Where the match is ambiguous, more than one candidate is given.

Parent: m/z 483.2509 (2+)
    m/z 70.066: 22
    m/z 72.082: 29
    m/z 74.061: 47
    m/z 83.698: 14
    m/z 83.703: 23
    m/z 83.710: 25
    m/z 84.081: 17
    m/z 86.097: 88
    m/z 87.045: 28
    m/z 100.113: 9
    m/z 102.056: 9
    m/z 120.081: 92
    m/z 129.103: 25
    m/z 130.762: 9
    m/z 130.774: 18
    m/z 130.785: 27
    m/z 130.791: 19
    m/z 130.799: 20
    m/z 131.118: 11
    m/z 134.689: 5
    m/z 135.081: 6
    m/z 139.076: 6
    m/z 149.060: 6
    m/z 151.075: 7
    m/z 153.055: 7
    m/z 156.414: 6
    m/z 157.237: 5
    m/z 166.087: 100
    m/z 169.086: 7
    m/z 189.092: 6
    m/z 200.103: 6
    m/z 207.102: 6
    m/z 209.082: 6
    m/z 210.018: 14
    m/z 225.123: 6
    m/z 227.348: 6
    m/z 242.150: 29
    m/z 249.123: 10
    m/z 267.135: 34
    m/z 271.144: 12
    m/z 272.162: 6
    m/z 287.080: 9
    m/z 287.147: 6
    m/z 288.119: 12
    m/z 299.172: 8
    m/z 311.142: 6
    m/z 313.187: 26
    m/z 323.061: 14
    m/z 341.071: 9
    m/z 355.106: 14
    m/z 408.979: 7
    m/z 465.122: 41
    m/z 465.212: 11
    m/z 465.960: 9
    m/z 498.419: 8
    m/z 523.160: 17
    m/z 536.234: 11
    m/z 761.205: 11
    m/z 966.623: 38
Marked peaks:
y1 +F 166.09
y2 +T 267.14
b2 +IQ 242.15
b3 +A 313.19
y2-H2O 249.12
y5-H2O 536.23
b2-NH3 225.12
int. AVT 272.16
int. TGE 288.12
int. QAV 299.17
imm V 72.08
imm T 74.06
imm L/I 86.10
imm E 102.06
imm F 120.08
Best match: IQAVTGETF
Probability: 95%
Close rivals: nothing close
Elemental formula: C43H68N10O15
Calculated mass: 964.4866 Da
Matched intensity: 47%
Backbone bonds with an ion: 4 of 8
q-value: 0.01
Protein match: Nuclear exosome regulator NRDE2 (NRDE2, Q9H7Z3)
Location: 155-163
Protein's organism: Homo sapiens
Observed mass: 964.487 Da
Residues the ladder does not order: I1-Q2, V4-E7

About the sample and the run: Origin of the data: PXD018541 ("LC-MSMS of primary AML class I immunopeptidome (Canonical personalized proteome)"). The sample was sourced from Homo sapiens. Conditions of this sample: material: leukemic blasts; clinical group: acute myeloid leukemia; extract: MHC class I peptides. The analysis was done without digesting the sample with a protease. MS instrument: Q Exactive HF.